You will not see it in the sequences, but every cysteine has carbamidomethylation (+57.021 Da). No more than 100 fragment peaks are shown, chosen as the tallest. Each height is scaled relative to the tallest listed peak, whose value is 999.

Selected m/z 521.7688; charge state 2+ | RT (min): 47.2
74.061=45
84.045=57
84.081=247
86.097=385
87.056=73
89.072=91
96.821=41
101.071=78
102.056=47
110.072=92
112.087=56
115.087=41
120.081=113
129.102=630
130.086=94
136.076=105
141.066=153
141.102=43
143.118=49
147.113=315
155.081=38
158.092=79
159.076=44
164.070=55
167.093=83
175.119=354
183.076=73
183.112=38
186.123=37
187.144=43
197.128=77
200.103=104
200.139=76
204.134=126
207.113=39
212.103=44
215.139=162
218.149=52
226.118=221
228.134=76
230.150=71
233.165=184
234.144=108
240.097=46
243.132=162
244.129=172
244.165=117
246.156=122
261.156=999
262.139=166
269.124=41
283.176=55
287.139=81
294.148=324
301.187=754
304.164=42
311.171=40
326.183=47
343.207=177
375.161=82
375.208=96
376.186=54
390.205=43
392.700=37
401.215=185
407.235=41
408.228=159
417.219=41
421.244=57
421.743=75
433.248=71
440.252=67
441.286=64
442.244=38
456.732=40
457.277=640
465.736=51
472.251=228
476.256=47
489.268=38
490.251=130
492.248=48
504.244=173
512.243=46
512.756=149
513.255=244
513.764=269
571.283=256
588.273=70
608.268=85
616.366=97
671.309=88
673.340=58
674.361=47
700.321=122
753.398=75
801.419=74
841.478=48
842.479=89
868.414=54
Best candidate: RDAIDEPAR (very high)
Formula: C42H71N15O16; Monoisotopic mass: 1041.5203 Da; Backbone bonds with an ion: 4 of 8; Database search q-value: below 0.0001; Neutral mass: 1041.523 Da; Residues whose order the peaks leave open: R1-D5
Ion assignments: 86.097 = immonium L/I | 175.119 = y1 | 571.283 = b5 | 513.255 = precursor-NH3++ | 472.251 = y4 | 343.207 = y3 | 512.756 = precursor-H2O++ | 700.321 = b6 | 246.156 = y2 | 158.092 = y1-NH3 | 84.045 = immonium E-H2O | 112.087 = immonium R-NH3 | 868.414 = b8 | 326.183 = y3-NH3 | 102.056 = immonium E

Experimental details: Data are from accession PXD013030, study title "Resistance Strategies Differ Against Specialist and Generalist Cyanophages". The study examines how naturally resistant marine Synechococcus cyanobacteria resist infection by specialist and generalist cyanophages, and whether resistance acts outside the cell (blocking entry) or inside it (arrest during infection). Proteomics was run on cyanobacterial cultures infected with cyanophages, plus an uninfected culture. Conditions of this sample: organism: Synechococcus; treatment: uninfected. The digesting enzyme was trypsin. Data were collected with HCD fragmentation on Q Exactive.